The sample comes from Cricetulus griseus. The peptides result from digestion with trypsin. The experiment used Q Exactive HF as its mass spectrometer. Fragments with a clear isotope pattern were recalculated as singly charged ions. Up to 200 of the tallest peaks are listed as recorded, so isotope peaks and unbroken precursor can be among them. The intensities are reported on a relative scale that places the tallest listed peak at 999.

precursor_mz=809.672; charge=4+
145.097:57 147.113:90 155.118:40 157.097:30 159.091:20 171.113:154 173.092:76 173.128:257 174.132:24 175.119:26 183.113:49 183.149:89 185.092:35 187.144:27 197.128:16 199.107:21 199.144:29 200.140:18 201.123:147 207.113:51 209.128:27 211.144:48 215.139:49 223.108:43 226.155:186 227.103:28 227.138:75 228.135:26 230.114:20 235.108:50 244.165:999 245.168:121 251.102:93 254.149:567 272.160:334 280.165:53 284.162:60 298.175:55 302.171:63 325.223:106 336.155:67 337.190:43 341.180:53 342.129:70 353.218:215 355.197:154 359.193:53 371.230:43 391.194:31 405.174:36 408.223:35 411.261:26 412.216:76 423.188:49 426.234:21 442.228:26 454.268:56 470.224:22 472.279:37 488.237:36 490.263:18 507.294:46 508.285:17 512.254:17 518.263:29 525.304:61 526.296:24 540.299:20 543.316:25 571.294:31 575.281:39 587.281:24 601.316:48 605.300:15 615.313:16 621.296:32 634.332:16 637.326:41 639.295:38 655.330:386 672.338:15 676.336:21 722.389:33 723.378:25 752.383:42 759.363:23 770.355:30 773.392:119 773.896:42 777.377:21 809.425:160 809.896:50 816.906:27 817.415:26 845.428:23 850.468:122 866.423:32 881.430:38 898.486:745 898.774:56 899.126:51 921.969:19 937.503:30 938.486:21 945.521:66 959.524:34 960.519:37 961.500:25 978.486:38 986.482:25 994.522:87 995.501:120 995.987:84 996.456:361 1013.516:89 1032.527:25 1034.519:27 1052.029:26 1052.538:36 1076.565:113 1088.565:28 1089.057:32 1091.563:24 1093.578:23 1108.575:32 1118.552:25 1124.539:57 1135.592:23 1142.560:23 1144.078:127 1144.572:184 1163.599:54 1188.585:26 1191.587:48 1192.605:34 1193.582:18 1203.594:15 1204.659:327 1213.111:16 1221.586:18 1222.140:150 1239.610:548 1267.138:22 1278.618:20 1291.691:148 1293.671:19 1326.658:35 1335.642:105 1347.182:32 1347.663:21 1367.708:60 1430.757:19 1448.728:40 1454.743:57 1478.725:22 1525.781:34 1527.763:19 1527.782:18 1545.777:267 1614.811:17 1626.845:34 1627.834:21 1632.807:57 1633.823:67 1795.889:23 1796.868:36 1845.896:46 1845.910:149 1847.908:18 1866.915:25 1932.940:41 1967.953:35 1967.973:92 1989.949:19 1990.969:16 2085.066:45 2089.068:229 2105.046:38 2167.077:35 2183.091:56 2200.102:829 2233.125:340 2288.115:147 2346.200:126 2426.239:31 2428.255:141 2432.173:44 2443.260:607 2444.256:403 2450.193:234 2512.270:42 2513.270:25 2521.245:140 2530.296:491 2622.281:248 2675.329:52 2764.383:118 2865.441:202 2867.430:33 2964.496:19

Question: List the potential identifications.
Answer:
#1 GITVTAYSPLGSPNRPWAKPEDPSLLEDPK (99%)

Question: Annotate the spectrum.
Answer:
mz,ion
147.113,y1+
244.165,y2+
359.193,y3+
488.237,y4+
601.316,y5+
898.486,y8+
1013.516,y9+
1142.560,y10+
1239.610,y11+
1367.708,y12+
2089.068,y18+
1088.565,y19++
2233.125,y20+
2346.200,y21+
2443.260,y22+
1222.140,y22++
2530.296,y23+
1347.182,y24++
2764.383,y25+
2865.441,y26+
2964.496,y27+
171.113,b2+
272.160,b3+
371.230,b4+
472.279,b5+
543.316,b6+
226.155,y2-H2O+
227.138,y2-NH3+
341.180,y3-H2O+
470.224,y4-H2O+
995.501,y9-H2O+
1124.539,y10-H2O+
2426.239,y22-NH3+
2512.270,y23-H2O+
2675.329,y24-H2O+
254.149,b3-H2O+
353.218,b4-H2O+
454.268,b5-H2O+
525.304,b6-H2O+
145.097,int(TA-CO)
157.097,int(SP-CO)
173.092,int(TA)
173.128,int(TV-CO)
183.113,int(TV-H2O)
183.149,int(PL-CO)
185.092,int(SP)
187.144,int(IT-CO)
197.128,int(IT-H2O)
199.107,int(PE-CO)
200.140,int(AK)
201.123,int(TV)
207.113,int(AY-CO)
211.144,int(PL)
215.139,int(IT)
223.108,int(YS-CO)
227.103,int(PE)
235.108,int(AY)
251.102,int(YS)
280.165,int(SPL-H2O)
284.162,int(TVT-H2O)
298.175,int(SPL)
302.171,int(TVT)
336.155,int(TAY)
337.190,int(KPE-H2O)
342.129,int(PED)
355.197,int(KPE)
411.261,int(PSLL)
423.188,int(TAYS)
426.234,int(AKPE)
540.299,int(PSLLE)
639.295,int(PEDPSL)
655.330,int(PSLLED)
159.091,W immonium
174.132,int(TV-CO) 13C
245.168,y2+ 13C
2444.256,y22+ 13C
2513.270,y23-H2O+ 13C

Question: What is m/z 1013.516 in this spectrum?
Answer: m/z 1013.516 represents y9+, namely the last 9 residues (DPSLLEDPK), charge 1+.

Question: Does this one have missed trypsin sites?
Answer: Zero.